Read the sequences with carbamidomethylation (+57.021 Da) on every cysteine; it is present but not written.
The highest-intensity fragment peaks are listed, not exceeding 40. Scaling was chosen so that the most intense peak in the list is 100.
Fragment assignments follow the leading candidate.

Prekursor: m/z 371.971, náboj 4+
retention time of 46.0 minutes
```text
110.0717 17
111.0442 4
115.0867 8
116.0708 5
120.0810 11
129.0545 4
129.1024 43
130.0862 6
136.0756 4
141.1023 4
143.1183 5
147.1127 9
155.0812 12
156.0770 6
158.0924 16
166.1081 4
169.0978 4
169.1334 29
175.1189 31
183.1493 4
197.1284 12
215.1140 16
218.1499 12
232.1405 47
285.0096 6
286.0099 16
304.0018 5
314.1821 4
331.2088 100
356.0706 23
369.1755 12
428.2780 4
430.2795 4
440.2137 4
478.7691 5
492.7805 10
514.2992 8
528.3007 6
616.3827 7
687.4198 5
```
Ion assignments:
y1	175.1189
y2	232.1405
y3	331.2088
y3^2+	166.1081
y4	430.2795
b5	616.3827
b9^2+	492.7805
b10^2+	528.3007
y1-NH3	158.0924
y2-NH3	215.1140
y3-NH3	314.1821
int VP-CO	169.1334
int VP	197.1284
int PVGD	369.1755
int PVGDA	440.2137
Candidates, best first: {"KLM(ox)KVPVGDAVVGR": 0.90}
Matched intensity: 57%
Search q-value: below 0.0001
Protein: ATP synthase subunit alpha (atpA, A0AAI8MN17)
Position in protein: 95-108
Organism: Helicobacter cinaedi
Observed mass: 1483.855 Da

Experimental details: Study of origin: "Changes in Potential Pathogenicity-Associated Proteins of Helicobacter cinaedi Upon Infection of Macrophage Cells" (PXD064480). The biological source of the sample is Helicobacter cinaedi CCUG 18818 = ATCC BAA-847. Enzyme: trypsin. The mass spectrometer used for acquisition was Q Exactive HF.